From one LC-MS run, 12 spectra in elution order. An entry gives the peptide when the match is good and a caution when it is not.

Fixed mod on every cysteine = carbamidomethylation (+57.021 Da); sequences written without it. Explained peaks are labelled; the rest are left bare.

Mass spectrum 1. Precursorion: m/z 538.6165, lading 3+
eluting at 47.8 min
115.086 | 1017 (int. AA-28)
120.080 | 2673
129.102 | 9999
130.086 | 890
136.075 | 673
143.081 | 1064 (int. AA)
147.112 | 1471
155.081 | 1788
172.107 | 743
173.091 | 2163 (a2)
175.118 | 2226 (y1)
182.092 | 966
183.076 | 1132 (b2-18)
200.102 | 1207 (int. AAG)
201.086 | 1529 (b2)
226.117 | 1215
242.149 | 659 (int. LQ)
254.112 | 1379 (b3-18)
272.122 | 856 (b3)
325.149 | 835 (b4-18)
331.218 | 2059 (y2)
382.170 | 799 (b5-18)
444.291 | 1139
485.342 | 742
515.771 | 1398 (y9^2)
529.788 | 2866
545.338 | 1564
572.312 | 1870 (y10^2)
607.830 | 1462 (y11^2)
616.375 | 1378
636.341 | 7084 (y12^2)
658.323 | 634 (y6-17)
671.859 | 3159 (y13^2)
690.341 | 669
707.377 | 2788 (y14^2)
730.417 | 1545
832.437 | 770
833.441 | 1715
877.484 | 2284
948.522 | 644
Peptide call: EAAAGALQNITAGDRR
Estimated probability: 0.99
Modified residues: none
Theoretical neutral mass: 1612.8281 Da
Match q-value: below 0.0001
Protein match: Plakophilin 3a (PKP3, A0A671U3G5)
Neutral mass: 1612.828 Da

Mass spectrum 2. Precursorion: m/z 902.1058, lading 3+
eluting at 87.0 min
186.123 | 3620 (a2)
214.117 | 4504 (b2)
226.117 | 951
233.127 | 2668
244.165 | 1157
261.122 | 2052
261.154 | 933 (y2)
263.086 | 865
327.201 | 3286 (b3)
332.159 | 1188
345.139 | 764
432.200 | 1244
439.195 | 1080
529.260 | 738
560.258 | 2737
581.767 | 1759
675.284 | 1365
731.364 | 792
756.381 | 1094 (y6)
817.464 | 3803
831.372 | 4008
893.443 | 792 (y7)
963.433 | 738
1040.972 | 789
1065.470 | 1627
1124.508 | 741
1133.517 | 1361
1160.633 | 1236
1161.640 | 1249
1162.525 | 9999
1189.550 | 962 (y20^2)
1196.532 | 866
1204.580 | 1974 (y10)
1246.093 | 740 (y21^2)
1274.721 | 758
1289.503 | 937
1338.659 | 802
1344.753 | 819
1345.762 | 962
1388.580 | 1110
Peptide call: NVIIWGNHSSTQYPDVHHCVVNK
Estimated probability: 0.90
Modified residues: only the fixed ones
Theoretical neutral mass: 2703.2976 Da
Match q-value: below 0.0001
Protein match: Malate dehydrogenase (MDH1, A0A671TZV7)
Neutral mass: 2703.296 Da

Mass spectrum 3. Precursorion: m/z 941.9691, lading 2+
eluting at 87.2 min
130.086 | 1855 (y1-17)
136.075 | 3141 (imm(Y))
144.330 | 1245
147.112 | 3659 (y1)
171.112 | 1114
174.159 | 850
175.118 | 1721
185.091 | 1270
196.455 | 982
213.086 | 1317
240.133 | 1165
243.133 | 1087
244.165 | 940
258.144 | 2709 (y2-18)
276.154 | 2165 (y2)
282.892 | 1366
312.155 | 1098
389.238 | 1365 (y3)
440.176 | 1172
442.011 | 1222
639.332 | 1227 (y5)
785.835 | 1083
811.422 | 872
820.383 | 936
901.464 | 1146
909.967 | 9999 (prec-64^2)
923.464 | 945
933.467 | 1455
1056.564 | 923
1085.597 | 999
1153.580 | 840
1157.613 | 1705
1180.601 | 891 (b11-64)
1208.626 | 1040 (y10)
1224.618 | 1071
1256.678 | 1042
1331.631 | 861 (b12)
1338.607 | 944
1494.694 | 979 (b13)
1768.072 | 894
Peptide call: ATM(+15.99)QNLNDRLASYLEK
Estimated probability: 0.90
Modified residues: oxidation on M3
Theoretical neutral mass: 1881.9255 Da
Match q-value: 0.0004
Neutral mass: 1881.924 Da

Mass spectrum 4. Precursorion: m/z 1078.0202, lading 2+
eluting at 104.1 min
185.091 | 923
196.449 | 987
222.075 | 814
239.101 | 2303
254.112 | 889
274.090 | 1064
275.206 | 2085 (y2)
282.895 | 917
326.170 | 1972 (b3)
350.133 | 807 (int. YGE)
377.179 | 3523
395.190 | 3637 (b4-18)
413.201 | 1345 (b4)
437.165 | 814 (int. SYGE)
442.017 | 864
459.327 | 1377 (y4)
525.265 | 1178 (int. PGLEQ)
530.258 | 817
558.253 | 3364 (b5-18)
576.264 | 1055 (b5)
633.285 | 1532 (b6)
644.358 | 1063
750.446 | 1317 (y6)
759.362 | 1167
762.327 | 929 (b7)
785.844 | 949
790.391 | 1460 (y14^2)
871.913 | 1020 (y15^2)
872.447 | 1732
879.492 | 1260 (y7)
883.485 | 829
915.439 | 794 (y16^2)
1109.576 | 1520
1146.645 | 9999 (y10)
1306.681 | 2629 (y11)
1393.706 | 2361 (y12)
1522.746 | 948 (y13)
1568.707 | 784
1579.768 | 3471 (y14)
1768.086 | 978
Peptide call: (-17.03)-QLTSYGESCPGLEQYAIKK
Estimated probability: 0.99
Modified residues: cyclisation to pyroglutamate on the N-terminus
Theoretical neutral mass: 2154.0303 Da
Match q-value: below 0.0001
Protein match: T-complex protein 1 subunit theta (CCT8, A0A671WRU4)
Neutral mass: 2154.026 Da

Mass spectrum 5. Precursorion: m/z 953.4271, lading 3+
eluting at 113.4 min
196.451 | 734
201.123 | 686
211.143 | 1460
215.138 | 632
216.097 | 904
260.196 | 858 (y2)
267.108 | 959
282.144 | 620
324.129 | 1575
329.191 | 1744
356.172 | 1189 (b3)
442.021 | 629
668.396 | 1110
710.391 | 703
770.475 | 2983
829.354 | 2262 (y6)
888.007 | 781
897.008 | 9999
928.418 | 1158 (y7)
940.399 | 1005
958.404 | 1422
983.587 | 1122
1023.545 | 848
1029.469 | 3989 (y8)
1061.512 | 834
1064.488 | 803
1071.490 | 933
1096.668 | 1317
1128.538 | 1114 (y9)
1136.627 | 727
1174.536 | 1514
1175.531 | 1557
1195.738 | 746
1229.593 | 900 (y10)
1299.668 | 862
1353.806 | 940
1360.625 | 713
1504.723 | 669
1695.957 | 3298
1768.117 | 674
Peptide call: FAHPSDSPMIDTTDNTVTVCMDYIK
Estimated probability: 0.90
Modified residues: only the fixed ones
Theoretical neutral mass: 2857.2609 Da
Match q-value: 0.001
Protein match: Muscleblind like splicing regulator 2 (MBNL2, A0A671VZQ3)
Neutral mass: 2857.259 Da

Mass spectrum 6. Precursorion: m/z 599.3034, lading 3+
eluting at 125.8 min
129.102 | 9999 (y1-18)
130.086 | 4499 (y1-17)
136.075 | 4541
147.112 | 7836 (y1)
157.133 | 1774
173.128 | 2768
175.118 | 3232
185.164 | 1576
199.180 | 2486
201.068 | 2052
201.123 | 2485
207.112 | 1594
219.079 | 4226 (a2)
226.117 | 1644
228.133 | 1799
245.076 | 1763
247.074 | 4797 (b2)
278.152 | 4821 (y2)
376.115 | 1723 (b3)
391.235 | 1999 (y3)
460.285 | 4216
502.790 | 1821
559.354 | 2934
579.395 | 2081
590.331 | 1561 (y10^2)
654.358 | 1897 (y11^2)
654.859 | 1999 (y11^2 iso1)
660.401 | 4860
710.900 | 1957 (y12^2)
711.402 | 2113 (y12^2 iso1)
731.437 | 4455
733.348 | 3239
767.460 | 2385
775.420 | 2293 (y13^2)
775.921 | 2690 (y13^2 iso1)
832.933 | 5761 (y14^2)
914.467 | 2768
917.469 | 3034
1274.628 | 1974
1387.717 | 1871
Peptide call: MDELQLFRGDTVLMK
Estimated probability: 0.90
Modified residues: none
Theoretical neutral mass: 1794.9008 Da
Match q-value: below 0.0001
Protein match: Transitional endoplasmic reticulum ATPase (VCP, A0A671VWG5)
Neutral mass: 1794.888 Da

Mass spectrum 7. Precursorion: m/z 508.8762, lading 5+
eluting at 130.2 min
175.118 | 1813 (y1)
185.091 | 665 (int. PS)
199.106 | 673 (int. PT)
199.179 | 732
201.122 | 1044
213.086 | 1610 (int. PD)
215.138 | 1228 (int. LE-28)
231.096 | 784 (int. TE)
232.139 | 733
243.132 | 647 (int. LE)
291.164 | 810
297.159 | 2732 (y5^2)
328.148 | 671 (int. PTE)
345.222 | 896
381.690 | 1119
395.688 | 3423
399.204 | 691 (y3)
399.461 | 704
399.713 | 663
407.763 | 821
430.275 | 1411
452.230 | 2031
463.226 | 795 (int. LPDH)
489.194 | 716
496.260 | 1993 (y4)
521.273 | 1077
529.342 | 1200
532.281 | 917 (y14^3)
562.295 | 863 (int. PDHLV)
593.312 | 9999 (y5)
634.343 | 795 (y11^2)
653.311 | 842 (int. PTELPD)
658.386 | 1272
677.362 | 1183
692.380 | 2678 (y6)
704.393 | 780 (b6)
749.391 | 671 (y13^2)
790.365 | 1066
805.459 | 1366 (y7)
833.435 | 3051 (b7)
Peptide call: IKLEGYELPTELPDHLVPPSHR
Estimated probability: 0.99
Modified residues: none
Theoretical neutral mass: 2539.3435 Da
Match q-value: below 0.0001
Protein match: EH-domain containing 4 (ehd4, A0A671V8X3)
Neutral mass: 2539.345 Da

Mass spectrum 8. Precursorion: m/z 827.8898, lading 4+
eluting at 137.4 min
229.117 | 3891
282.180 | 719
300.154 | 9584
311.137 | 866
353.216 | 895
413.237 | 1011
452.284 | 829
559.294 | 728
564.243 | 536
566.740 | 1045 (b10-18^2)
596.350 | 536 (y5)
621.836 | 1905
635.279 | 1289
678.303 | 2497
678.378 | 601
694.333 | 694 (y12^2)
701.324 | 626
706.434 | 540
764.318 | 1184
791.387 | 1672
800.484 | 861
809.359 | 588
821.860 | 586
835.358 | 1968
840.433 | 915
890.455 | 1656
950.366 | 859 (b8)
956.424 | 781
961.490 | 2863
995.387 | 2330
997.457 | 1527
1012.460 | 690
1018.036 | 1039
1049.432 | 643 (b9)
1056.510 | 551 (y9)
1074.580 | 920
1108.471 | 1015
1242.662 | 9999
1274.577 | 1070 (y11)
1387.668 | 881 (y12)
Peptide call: M(+15.99)MVDRDGEVTVTNDGATILSMMDVDHQIAK
Estimated probability: 0.30
Next best: MM(+15.99)VDRDGEVTVTNDGATILSMMDVDHQIAK (confidence 0.30); anything else (confidence 0.40)
Neutral mass: 3307.530 Da
Probably co-isolated: DLALPAIAVIGDQSSGK (2+, m/z 827.95): 229.117 is b2, 300.154 is b3, 413.237 is b4, 678.303 is y7, 791.387 is y8, 890.455 is y9, 961.490 is y10, 1074.580 is y11, 1242.662 is y13

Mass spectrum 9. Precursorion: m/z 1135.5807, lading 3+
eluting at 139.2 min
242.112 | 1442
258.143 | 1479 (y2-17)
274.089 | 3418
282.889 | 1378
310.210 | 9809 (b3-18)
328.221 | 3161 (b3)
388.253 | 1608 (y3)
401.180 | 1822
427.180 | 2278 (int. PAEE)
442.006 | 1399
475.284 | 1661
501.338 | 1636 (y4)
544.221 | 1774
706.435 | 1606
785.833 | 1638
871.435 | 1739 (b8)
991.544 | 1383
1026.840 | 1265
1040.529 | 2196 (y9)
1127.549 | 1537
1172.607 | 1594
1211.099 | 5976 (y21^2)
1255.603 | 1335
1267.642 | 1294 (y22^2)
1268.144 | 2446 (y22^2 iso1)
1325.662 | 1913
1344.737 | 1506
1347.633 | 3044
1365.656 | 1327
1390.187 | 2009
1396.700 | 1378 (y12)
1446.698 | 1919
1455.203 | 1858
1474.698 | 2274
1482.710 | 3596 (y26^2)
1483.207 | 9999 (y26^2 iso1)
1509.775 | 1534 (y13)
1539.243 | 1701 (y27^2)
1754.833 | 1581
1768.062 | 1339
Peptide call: ITIIGEEDLPAEEIKEDLIENGHSEEILQK
Estimated probability: 0.90
Modified residues: none
Theoretical neutral mass: 3403.7246 Da
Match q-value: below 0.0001
Protein match: 3'(2'),5'-bisphosphate nucleotidase 1 (BPNT1, A0A671XM87)
Neutral mass: 3403.720 Da

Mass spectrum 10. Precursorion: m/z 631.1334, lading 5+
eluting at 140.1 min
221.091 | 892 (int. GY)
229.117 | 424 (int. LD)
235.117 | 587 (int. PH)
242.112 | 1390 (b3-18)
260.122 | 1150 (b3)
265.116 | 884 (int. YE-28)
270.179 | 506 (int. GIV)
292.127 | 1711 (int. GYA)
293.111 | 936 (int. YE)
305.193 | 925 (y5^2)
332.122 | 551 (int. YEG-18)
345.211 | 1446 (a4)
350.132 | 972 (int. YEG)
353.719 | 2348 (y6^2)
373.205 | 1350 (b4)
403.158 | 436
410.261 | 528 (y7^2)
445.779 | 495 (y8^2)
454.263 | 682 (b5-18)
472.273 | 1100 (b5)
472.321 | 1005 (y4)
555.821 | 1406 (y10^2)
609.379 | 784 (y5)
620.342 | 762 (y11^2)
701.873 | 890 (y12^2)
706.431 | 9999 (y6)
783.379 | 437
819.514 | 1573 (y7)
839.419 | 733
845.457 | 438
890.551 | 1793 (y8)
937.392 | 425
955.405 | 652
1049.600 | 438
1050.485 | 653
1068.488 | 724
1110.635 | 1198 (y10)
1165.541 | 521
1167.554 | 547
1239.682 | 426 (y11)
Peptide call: TTGIVLDSGDGVSHTVPIYEGYALPHAILR
Estimated probability: 0.90
Modified residues: none
Theoretical neutral mass: 3150.6350 Da
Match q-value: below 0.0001
Neutral mass: 3150.631 Da

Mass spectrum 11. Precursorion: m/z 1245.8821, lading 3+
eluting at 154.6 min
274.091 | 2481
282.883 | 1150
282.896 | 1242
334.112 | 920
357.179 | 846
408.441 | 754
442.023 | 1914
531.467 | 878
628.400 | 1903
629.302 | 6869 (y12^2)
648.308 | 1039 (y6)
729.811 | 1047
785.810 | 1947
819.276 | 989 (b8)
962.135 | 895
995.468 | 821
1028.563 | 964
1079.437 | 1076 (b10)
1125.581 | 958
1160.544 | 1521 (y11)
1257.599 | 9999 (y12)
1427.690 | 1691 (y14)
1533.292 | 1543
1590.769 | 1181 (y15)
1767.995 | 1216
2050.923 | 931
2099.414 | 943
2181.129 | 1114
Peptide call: AEGDDEAMFIDETFCTALEYGLPPTAGWGMGIDR
Estimated probability: 0.60
Next best: anything else (confidence 0.40)
Neutral mass: 3734.624 Da

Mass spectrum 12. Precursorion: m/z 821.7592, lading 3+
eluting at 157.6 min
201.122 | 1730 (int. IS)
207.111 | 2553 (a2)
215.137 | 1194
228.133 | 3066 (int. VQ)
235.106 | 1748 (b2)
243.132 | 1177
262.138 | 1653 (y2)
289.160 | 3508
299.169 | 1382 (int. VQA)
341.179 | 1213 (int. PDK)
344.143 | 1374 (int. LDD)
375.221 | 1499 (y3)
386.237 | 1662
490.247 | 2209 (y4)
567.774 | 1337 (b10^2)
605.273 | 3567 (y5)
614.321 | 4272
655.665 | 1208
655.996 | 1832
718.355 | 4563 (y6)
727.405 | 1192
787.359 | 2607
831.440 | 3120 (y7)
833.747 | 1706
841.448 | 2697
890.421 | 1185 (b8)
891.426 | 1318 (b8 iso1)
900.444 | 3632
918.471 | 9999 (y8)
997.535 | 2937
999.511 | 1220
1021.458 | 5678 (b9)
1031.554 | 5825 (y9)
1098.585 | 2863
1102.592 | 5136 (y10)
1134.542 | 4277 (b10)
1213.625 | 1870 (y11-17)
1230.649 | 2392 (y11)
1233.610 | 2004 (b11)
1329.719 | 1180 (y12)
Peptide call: FSPDKVDTMIVQAISLLDDLDK
Estimated probability: 0.99
Modified residues: none
Theoretical neutral mass: 2462.2614 Da
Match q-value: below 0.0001
Protein match: Nucleolar protein 58 (NOP58, A0A671Z2C6)
Neutral mass: 2462.256 Da

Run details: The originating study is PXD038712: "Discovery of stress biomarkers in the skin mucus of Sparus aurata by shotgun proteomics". The sample material stems from Sparus aurata. Digested with trypsin. Recorded on Q Exactive.